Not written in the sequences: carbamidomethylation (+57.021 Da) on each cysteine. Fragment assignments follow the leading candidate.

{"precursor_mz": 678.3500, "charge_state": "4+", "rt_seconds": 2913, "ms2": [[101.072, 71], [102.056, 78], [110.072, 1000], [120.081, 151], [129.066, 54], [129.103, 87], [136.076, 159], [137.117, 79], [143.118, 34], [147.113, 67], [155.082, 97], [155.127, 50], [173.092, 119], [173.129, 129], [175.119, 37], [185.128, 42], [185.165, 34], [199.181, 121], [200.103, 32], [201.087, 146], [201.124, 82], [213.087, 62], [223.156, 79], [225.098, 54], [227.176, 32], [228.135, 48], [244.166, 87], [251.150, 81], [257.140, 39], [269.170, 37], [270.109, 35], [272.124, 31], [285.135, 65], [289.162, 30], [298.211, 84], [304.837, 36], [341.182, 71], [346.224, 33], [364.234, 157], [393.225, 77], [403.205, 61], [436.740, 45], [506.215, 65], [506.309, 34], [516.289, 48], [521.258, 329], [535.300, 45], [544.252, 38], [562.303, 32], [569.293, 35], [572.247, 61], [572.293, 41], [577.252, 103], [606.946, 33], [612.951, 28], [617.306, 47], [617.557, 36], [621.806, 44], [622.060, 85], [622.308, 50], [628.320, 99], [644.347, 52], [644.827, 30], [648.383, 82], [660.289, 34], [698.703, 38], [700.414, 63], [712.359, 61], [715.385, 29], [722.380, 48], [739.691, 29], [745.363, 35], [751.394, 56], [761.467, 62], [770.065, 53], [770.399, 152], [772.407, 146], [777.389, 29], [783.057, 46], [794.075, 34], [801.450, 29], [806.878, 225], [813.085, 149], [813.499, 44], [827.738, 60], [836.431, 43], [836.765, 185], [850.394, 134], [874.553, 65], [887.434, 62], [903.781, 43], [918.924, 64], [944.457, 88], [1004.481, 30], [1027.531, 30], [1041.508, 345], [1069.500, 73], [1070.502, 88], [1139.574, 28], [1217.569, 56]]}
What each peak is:
- 175.119: y_1 +R
- 289.162: y_3 +GG
- 403.205: y_4 +N
- 516.289: y_5 +L
- 644.347: y_6 +Q
- 715.385: y_7 +A
- 772.407: y_8 +G
- 887.434: y_9 +D
- 944.457: y_10 +G
- 1041.508: y_11 +P
- 521.258: y_11^2
- 806.878: y_16^2
- 850.394: y_17^2 +S
- 918.924: y_18^2 +H
- 612.951: y_18^3
- 745.363: y_22^3
- 783.057: y_23^3 +I
- 621.806: y_24^4 +H
- 227.176: b_2 +LL
- 364.234: b_3 +H
- 761.467: b_7
- 874.553: b_8 +I
- 506.309: b_9^2 +H
- 770.065: b_22^3
- 346.224: b_3-H2O
- 199.181: a_2
- 129.066: internal GA
- 155.082: internal PG
- 200.103: internal AQ
- 223.156: internal LH-CO
- 225.098: internal HS
- 228.135: internal IN
- 251.150: internal LH
- 270.109: internal PGD
- 272.124: internal SPS
- 572.247: internal PSSYH
- 101.072: immonium Q
- 110.072: immonium H
- 136.076: immonium Y
- 622.060: y_24^4 iso1
- 622.308: y_24^4 iso2
Rank 1: LLHINLGIHSPSSYHPGDGAQLNGGR
Certainty: 0.98
Source protein: TGF-beta-activated kinase 1 and MAP3K7-binding protein 3 (TAB3, Q8N5C8); Protein positions: 71-96; Observed mass: 2709.371 Da; Order not shown by the fragments: N5-G7, P11-H15

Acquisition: Source organism: Homo sapiens. Experimental condition: strain: HEK293; material: cells; method: SILAC labelling; fraction: 07. The peptides result from digestion with trypsin. Note that fragmentation was by HCD.